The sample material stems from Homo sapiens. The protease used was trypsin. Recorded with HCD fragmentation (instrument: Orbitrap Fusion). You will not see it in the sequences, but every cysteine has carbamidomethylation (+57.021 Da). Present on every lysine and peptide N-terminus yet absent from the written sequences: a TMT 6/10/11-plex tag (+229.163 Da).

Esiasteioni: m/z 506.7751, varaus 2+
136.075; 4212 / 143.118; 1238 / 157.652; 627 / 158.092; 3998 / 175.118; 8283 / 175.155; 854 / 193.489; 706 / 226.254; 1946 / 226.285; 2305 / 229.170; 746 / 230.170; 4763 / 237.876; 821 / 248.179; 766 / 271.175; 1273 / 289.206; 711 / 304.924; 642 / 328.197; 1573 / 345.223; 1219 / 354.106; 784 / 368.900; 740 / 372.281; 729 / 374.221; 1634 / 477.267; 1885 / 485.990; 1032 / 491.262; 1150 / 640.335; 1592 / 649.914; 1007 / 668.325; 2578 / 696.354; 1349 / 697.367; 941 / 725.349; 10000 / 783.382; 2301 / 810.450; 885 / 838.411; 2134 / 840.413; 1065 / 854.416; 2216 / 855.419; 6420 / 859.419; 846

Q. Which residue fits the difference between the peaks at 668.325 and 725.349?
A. It works out to 57.024, which fits glycine (G) (residue mass 57.021).

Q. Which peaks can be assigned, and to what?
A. Y immonium = 136.075, y1-NH3 = 158.092, y1 = 175.118, whole tag = 230.170, y2-NH3 = 271.175, a1 = 289.206, y3-NH3 = 328.197, y3 = 345.223, b2 = 374.221, a3 = 477.267, y4-NH3 = 491.262, a4 = 640.335, b4 = 668.325, y6 = 696.354, b5 = 725.349

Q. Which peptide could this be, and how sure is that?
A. SGMYGIR, probability 0.90

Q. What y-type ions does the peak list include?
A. y1, y3 and y6.

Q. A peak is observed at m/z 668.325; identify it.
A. The peak at m/z 668.325 belongs to b4, i.e. the first 4 residues (SGMY), charge 1+.

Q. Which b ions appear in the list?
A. b2, b4 and b5.